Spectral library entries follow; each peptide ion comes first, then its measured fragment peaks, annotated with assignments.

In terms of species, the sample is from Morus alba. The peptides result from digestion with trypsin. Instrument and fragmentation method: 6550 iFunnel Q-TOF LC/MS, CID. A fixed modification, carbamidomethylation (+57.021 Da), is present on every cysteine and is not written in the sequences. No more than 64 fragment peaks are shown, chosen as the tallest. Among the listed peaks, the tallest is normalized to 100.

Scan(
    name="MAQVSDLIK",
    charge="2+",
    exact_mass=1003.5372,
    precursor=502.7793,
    mz=[60.0425, 70.0636, 72.0800, 86.0952, 88.0351, 91.0524, 101.0696, 104.0522, 110.0706, 120.0799, 129.1012, 130.0835, 140.0668, 147.1114, 175.0888, 183.1070, 199.1855, 203.0870, 207.1132, 217.0828, 233.1634, 239.1130, 260.1937, 261.1580, 279.1318, 293.6544, 303.1445, 320.1819, 326.1484, 329.1862, 331.1422, 355.9298, 369.1954, 374.2366, 383.2233, 386.7017, 392.7313, 401.7339, 402.2263, 412.7059, 442.2473, 466.4005, 494.2595, 497.5913, 505.2329, 526.2521, 573.8270, 586.2798, 590.3115, 615.8171, 624.8123, 631.3385, 640.8386, 640.8672, 667.3564, 674.4083, 681.3509, 697.3833, 737.3837, 772.3380, 772.4044, 802.4608, 824.4125, 873.5043],
    RelativeIntensity=[10, 14, 22, 43, 12, 9, 20, 36, 22, 100, 13, 15, 12, 28, 36, 12, 9, 28, 14, 8, 35, 10, 12, 23, 36, 10, 9, 10, 9, 31, 21, 10, 20, 18, 8, 10, 19, 16, 14, 20, 11, 15, 16, 9, 12, 9, 10, 10, 40, 8, 58, 9, 21, 11, 17, 24, 20, 12, 15, 10, 10, 32, 21, 11],
    ann=["", "", "imm(V)", "imm(L/I)", "", "", "imm(Q)", "imm(M)", "", "", "y1-H2O", "y1-NH3", "", "y1", "a2", "", "", "b2", "", "", "", "", "y2", "", "", "", "a3", "", "", "y6-NH3++", "b3", "", "", "", "", "", "y7-H2O++", "y7++", "", "", "", "", "parent-NH3++", "", "", "", "", "", "", "", "", "", "", "", "", "y6", "", "", "", "", "", "y7", "", "y8"]
)
Confidence in the match: strong